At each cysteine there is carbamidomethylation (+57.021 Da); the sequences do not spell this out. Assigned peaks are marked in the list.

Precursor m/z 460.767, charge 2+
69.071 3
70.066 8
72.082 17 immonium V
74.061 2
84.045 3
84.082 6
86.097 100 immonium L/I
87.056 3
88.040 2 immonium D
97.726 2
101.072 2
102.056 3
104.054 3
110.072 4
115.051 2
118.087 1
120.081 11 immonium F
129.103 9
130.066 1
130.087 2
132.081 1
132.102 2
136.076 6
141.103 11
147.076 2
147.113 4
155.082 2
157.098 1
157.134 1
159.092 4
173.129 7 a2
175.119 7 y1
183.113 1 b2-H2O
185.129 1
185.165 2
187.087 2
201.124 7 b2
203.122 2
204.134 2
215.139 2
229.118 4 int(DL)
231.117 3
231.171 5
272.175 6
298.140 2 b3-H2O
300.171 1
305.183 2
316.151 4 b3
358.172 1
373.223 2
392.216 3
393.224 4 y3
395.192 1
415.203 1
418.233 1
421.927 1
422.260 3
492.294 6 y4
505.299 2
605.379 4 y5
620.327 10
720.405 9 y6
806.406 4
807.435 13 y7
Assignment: ISDLVFAR
Certainty: very strong, 99%
Mods: none | Elemental formula: C42H69N11O12 | Monoisotopic mass: 919.5127 Da | Matched intensity: 58% | Bond coverage: 6 of 7 | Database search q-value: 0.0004 | From protein: BRO1 domain-containing protein (NEMVEDRAFT_v1g181204, A7RRP2) | Location: 693-700 | Protein's organism: Nematostella vectensis | Order not fixed by the main ion series: F6-A7

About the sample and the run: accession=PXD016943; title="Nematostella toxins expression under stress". The sample under study is from Nematostella vectensis. Proteins were proteolysed with trypsin. These are HCD spectra acquired on Q Exactive.